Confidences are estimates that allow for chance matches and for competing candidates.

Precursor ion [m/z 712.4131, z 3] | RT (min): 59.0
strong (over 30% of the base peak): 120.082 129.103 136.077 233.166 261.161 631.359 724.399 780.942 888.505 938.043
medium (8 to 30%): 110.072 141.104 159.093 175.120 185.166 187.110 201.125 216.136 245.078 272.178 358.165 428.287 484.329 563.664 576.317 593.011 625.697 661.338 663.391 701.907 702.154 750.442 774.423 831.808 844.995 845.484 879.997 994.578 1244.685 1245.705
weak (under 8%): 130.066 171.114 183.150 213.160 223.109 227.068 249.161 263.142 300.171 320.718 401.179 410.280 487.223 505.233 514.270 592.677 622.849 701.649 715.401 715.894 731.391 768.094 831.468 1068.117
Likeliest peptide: FIVSKLWPTFFERPLVR [confident]
Modifications: none | Elemental formula: C106H159N25O22 | Precursor mass error: +3.9 ppm | Matched intensity: 66% | Backbone bonds with an ion: 10 of 16
Annotated peaks: 175.120: y1, 484.329: y4, 320.718: y5++, 631.359: y10++, 724.399: y11++, 780.942: y12++, 844.995: y13++, 888.505: y14++, 592.677: y14+++, 938.043: y15++, 625.697: y15+++, 994.578: y16++, 663.391: y16+++, 261.161: b2, 1244.685: y10-NH3, 622.849: y10-NH3++, 715.401: y11-H2O++, 879.997: y14-NH3++, 233.166: a2, 1068.117: p++, 185.166: int(IV-CO), 187.110: int(VS), 213.160: int(IV), 216.136: int(SK), 272.178: int(LW-CO), 300.171: int(LW), 428.287: int(IVSK), 120.082: imm(F), 159.093: imm(W)

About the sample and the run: The analysed material came from Homo sapiens. Fragmentation by HCD.